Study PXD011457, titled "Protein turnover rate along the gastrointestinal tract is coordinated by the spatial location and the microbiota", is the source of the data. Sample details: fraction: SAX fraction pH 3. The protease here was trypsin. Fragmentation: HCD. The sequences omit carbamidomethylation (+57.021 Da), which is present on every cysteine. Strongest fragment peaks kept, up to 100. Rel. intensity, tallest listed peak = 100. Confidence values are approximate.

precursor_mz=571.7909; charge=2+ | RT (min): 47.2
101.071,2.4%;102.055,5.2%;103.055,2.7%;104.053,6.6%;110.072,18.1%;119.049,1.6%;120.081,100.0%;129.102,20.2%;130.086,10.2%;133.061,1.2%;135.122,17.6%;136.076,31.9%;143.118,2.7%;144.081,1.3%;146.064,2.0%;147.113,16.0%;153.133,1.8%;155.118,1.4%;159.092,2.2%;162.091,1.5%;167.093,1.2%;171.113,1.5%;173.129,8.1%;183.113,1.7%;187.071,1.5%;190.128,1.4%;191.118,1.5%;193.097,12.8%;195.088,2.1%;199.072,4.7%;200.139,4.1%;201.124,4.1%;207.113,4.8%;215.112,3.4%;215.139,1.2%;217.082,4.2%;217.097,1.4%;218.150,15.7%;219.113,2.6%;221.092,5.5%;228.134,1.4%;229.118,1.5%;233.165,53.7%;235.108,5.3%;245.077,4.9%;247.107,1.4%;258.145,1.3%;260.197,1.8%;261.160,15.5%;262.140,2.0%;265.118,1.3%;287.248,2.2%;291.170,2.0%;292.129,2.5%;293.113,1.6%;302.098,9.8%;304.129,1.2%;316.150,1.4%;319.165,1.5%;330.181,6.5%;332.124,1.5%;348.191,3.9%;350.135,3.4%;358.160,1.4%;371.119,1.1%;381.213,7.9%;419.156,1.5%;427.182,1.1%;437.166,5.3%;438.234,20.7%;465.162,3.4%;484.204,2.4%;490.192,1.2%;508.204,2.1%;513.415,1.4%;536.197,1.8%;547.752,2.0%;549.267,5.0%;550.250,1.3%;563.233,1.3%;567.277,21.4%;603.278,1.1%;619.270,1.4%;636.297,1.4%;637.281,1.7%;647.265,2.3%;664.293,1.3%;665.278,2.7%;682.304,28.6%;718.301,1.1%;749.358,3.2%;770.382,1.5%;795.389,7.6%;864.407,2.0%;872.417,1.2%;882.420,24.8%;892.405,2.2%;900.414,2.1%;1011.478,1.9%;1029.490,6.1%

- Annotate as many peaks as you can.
  120.081 = F immonium, 233.165 = a2+, 136.076 = Y immonium, 682.304 = y6+, 882.420 = y8+, 567.277 = y5+, 438.234 = y4+, 129.102 = y1-H2O+, 147.113 = y1+, 218.150 = y2+, 261.160 = b2+, 193.097 = int GY-CO, 130.086 = y1-NH3+, 302.098 = int N(+0.98)EG, 381.213 = y3+, 795.389 = y7+, 330.181 = b3-H2O+, 1029.490 = y9+, 221.092 = int GY, 235.108 = int FS, 102.055 = E immonium, 549.267 = y5-H2O+, 245.077 = int N(+0.98)E, 207.113 = int FS-CO, 217.082 = int N(+0.98)E-CO, 200.139 = y2-H2O+, 201.124 = y2-NH3+, 348.191 = b3+, 350.135 = int EGY, 465.162 = int N(+0.98)EGY, 665.278 = y6-NH3+, 292.129 = int GYA, 864.407 = y8-H2O+, 1011.478 = y9-H2O+, 187.071 = int EG, 229.118 = int LN(+0.98), 332.124 = int EGY-H2O, 316.150 = int SLN(+0.98), 358.160 = int LN(+0.98)E, 217.097 = int FS-H2O, 550.250 = y5-NH3+, 664.293 = y6-H2O+

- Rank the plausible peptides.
  IFSLN(+0.98)EGYAK, 99%

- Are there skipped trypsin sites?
  No site was missed.

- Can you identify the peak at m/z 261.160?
  The peak at m/z 261.160 belongs to b2+, i.e. the first 2 residues (IF), charge 1+.

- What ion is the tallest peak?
  mz=120.081; ion=F immonium; description=the immonium ion of phenylalanine